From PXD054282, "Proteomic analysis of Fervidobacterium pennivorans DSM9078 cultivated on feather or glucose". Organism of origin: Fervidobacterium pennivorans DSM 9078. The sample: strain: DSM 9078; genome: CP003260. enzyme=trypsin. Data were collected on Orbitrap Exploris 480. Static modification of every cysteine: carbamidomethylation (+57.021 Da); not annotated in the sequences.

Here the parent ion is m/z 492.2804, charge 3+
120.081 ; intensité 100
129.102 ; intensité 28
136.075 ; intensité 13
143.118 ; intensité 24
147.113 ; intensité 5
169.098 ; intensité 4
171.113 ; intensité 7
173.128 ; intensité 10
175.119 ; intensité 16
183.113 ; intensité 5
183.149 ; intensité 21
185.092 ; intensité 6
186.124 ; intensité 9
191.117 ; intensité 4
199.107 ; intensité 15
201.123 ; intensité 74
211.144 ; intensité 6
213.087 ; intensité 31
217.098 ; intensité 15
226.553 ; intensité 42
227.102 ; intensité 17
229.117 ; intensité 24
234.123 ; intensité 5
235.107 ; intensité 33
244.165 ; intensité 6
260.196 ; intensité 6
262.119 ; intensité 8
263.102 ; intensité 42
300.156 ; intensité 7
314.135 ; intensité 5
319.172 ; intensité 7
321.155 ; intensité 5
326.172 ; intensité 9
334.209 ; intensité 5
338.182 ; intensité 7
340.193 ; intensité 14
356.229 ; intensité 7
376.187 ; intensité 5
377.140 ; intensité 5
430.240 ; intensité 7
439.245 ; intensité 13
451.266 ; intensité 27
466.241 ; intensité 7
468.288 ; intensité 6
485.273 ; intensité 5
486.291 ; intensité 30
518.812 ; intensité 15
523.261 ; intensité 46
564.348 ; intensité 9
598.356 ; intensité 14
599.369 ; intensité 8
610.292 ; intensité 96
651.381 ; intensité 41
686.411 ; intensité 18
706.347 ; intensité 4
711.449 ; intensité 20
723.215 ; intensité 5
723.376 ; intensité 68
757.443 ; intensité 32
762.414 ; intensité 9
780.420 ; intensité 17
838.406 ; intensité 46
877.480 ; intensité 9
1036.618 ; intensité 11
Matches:
* GKELGLPESILYR (0.50)
* GKELGLPESIIYR (0.50)
The I/L forms fit the peaks equally well.
Marked peaks, assuming the first:
y5	651.381
y3	451.266
y6	780.420
y1	175.119
b6	598.356
y7 2+	439.245
imm. Y	136.075
y7	877.480
y4	564.348
b2	186.124
y6-H2O	762.414
y7-H2O 2+	430.240
y2	338.182
b5	485.273
y2-NH3	321.155
b2-NH3	169.098